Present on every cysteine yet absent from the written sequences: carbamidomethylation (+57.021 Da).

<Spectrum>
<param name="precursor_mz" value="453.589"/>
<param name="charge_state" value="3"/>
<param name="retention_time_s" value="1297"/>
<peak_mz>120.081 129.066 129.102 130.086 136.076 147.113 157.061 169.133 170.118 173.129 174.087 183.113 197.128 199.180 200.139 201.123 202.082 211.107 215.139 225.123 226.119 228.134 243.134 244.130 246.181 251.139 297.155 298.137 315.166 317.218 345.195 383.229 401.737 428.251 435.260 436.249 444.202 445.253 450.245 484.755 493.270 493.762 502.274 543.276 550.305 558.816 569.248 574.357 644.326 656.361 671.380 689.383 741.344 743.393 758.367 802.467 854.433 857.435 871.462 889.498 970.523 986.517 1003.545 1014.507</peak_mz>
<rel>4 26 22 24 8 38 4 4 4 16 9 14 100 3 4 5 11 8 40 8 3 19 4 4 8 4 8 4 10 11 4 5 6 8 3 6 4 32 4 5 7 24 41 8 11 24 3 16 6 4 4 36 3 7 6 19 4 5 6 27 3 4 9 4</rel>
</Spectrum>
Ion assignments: y1 = 147.113, y2 = 246.181, y3 = 317.218, y5 = 574.357, y6 = 689.383, y6^2 = 345.195, y7 = 802.467, y7^2 = 401.737, y8 = 889.498, y8^2 = 445.253, y9 = 1003.545, y9^2 = 502.274, y10^2 = 558.816, b2 = 243.134, y1-H2O = 129.102, y1-NH3 = 130.086, y4-H2O = 428.251, y8-H2O^2 = 436.249, y9-NH3 = 986.517, y9-H2O^2 = 493.270, y9-NH3^2 = 493.762, y10-NH3^2 = 550.305, b2-H2O = 225.123, a2 = 215.139, int SL-CO = 173.129, int NS-CO = 174.087, int SL-H2O = 183.113, int LN-CO = 200.139, int SL = 201.123, int NS = 202.082, int LN = 228.134, int DK = 244.130, int LNS-H2O = 297.155, int LNS = 315.166
Potential peptides: {"EILNSLDKEAVK": "near certain, 99%"}
Calculated monoisotopic mass: 1357.7453 Da
Share of listed intensity explained: 67%
Source protein: Pregnancy zone protein (PZP, P20742)
Location: 1171-1182
Observed mass: 1357.745 Da
Residues whose order the peaks leave open: E1-I2, K8-E9

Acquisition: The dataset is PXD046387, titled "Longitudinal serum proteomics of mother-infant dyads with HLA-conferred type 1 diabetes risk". Organism(s): Homo sapiens. The peptides result from digestion with trypsin. Precursors were fragmented using HCD; instrument: Q Exactive HF.